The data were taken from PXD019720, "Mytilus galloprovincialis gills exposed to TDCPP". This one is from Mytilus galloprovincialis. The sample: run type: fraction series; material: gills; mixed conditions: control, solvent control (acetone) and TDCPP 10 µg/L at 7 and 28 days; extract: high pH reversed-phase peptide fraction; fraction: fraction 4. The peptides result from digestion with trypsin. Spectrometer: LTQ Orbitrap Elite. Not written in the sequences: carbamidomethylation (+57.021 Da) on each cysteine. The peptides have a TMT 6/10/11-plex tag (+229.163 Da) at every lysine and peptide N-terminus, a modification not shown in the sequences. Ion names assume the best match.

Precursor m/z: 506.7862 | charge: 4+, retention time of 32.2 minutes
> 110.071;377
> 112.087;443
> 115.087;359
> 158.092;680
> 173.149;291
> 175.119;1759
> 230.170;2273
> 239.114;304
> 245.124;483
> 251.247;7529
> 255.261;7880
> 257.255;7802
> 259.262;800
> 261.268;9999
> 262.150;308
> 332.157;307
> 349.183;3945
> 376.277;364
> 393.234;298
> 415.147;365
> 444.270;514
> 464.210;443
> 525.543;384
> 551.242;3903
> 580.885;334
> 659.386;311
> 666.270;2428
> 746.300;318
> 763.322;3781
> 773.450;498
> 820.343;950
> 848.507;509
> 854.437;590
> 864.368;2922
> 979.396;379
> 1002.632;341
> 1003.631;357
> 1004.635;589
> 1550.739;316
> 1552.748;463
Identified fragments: 175.119 y1 +R; 262.150 y2 +S; 349.183 y3 +S; 464.210 y4 +D; 551.242 y5 +S; 666.270 y6 +D; 763.322 y7 +P; 864.368 y8 +T; 979.396 y9 +D; 580.885 b4^2+; 158.092 y1-NH3; 245.124 y2-NH3; 332.157 y3-NH3; 746.300 y7-NH3; 415.147 internal-PDSD; 112.087 R-NH3 immonium; 230.170 intact tag
Suggested sequence: KKTDTPDSDSSR
Assignment confidence: confident
Mods: only the fixed ones
Molecular formula: C76[13C]12H149N20[15N]3O30
Monoisotopic mass: 2023.1154 Da
Precursor error: +0.1 ppm
Share of listed intensity explained: 37%
Source protein: 3'(2'),5'-bisphosphate nucleotidase 1 (MGAL_10B044150, A0A8B6HIA5)
Location: 227-238
Species: Mytilus galloprovincialis